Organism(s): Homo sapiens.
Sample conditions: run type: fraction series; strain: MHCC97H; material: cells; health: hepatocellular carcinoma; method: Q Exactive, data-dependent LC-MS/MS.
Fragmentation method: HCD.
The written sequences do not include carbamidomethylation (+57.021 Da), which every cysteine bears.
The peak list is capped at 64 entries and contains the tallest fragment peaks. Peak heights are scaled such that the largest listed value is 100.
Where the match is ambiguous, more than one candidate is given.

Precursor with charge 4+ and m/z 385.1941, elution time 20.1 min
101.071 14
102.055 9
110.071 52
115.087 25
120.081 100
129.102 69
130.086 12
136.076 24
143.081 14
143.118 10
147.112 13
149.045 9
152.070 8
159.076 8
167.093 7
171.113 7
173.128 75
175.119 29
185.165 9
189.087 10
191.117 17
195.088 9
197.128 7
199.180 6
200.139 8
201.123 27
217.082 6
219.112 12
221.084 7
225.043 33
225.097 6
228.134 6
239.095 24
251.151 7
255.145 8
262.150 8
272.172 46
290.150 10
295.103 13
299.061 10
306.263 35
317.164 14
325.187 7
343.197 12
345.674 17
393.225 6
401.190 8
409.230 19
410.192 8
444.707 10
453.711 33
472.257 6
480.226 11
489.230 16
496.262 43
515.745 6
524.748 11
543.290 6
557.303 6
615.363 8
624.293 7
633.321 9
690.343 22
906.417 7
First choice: TVAAFAASEGHSHPR (0.99)
Mods: none
Calculated monoisotopic mass: 1536.7433 Da
Mass error: +2.6 ppm
Share of listed intensity explained: 68%
Stretches of unproven order: T1-V2
Peak assignments:
102.055,imm(E)
110.071,imm(H)
115.087,internal-AA-CO
120.081,imm(F)
143.081,internal-AA
143.118,internal-VA-CO
159.076,internal-AS
167.093,internal-GH-CO
171.113,internal-VA
173.128,a2
175.119,y1
189.087,internal-SE-CO
191.117,internal-AF-CO
195.088,internal-GH
201.123,b2
217.082,internal-SE
219.112,internal-AF
225.097,internal-HS
255.145,y2-NH3
272.172,y2
290.150,internal-AAF
317.164,y5++
325.187,b4-H2O
343.197,b4
345.674,y6++
401.190,y7-H2O++
409.230,y3
410.192,y7++
444.707,y8-H2O++
453.711,y8++
472.257,b5-H2O
480.226,y9-H2O++
489.230,y9++
496.262,y4
515.745,y10-H2O++
524.748,y10++
543.290,b6-H2O
633.321,y5
690.343,y6
906.417,y8